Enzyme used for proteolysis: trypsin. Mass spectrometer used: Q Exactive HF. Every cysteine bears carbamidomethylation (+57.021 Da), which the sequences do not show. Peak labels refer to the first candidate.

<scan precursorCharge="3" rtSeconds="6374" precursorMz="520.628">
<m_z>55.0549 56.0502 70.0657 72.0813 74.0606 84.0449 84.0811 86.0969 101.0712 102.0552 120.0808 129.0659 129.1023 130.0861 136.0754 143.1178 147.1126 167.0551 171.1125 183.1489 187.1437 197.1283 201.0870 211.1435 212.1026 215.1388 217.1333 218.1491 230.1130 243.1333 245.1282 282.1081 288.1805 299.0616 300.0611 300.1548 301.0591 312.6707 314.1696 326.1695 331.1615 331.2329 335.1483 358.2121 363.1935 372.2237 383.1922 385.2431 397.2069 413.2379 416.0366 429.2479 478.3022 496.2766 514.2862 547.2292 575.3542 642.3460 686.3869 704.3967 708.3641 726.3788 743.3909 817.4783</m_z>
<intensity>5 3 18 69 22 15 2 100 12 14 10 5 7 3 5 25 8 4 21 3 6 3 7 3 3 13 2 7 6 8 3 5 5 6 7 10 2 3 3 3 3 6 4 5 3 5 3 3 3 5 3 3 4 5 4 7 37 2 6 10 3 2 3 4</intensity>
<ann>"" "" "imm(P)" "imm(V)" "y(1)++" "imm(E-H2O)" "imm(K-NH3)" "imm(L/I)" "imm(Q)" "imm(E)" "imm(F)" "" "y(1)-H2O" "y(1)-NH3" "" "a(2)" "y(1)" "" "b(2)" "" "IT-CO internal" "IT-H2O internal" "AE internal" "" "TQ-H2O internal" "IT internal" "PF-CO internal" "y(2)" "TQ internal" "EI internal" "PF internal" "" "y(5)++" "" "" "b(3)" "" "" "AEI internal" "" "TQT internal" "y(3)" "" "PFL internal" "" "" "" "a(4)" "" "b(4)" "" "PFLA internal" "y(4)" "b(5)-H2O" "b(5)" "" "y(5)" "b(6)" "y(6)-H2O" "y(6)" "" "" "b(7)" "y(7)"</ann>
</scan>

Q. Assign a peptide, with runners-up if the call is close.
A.
  VAEITQTLEPFLAK | secure, 99%

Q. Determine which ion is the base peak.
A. mz=86.0969; ion=imm(L/I); description=the immonium ion of leucine or isoleucine

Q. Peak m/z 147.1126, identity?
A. You are looking at y(1) at m/z 147.1126, which corresponds to the last residue (K), charge 1+.